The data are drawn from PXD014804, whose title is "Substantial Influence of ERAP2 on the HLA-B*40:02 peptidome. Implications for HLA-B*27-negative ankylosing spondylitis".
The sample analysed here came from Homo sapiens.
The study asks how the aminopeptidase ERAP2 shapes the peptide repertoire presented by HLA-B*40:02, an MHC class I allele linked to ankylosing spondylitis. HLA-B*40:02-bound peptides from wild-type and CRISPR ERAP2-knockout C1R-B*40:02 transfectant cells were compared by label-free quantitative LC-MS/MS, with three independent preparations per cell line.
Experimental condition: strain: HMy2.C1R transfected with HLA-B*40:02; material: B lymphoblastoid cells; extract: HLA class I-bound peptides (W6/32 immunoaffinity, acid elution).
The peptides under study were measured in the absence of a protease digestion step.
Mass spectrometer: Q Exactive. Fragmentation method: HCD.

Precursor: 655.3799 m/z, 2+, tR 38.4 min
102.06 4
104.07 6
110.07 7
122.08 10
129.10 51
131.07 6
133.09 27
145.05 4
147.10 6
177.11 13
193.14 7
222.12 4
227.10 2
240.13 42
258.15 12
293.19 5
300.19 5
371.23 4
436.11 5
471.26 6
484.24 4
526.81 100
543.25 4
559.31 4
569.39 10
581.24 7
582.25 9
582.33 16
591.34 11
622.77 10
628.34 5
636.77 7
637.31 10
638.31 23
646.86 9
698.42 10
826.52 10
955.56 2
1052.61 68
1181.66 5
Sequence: KEPEKEIRPAL
ID confidence: confident
Modifications: none; Calculated monoisotopic mass: 1308.7402 Da; Explained intensity: 55%; Cleavages seen: 6 of 10; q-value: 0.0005; Taxon: Homo sapiens; Order taken from the database: E6-R8, P9-L11
Annotation: 102.06 is immonium E, 227.10 is int EP, 240.13 is b2-H2O+, 258.15 is b2+, 300.19 is y3+, 371.23 is int KEI, 484.24 is b4+, 526.81 is y9++, 582.33 is y10-H2O++, 591.34 is y10++, 646.86 is parent-NH3++, 698.42 is y6+, 826.52 is y7+, 955.56 is y8+, 1052.61 is y9+, 1181.66 is y10+